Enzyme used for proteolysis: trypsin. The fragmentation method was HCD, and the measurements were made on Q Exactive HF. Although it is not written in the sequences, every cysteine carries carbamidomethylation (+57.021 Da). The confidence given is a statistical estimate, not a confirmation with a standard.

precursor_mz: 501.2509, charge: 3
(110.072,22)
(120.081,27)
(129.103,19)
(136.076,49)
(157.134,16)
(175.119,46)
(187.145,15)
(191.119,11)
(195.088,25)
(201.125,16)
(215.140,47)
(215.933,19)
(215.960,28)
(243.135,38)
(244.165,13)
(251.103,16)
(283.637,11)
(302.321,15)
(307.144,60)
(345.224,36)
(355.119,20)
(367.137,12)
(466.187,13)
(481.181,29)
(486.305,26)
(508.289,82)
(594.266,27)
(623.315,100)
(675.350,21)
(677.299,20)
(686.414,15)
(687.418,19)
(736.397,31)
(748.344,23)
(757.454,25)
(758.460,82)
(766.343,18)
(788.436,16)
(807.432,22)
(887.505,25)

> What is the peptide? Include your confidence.
DNHNLTALDYAVR, probability 99%

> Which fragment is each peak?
{"H immonium": 110.07, "Y immonium": 136.08, "y1": 175.12, "int(LT-CO)": 187.15, "int(LT)": 215.14, "y3": 345.22, "b3": 367.14, "b4": 481.18, "y4": 508.29, "b5": 594.27, "y5": 623.32, "b6-H2O": 677.30, "y6": 736.40, "b7-H2O": 748.34, "b7": 766.34, "y7": 807.43}

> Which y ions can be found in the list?
y1, y3, y4, y5, y6 and y7.

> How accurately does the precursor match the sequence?
From the calculated m/z, 501.2513, an error of -0.8 ppm follows.

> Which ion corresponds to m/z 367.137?
Identity of m/z 367.137: b3 - the first 3 residues (DNH), charge 1+.

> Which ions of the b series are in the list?
b3, b4, b5 and b7.